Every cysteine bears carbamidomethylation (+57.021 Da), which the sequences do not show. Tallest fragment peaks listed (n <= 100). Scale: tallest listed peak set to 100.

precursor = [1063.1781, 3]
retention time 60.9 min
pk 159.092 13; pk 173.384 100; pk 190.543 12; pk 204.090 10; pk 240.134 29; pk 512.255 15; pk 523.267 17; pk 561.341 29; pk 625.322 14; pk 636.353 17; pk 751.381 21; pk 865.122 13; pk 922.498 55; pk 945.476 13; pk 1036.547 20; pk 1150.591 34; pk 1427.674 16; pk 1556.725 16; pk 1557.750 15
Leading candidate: (+26.02)-VNPWIDLGFDYWVENYNNPTYGPLFK - 40%
Measured neutral mass: 3186.512 Da
Peak assignments:
y5: 561.341
y8: 922.498
y9: 1036.547
y10: 1150.591
y12: 1427.674
y13: 1556.725
b2: 240.134
b4: 523.267
b5: 636.353
b6: 751.381
internal PWID: 512.255
immonium W: 159.092

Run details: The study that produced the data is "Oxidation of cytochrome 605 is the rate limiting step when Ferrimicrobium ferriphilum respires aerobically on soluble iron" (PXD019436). Origin (species): Ferrimicrobium acidiphilum DSM 19497. Experimental condition: strain: DSM 19497; material: cells. Proteins were cut into peptides with trypsin. Recorded with HCD fragmentation (instrument: Orbitrap Fusion).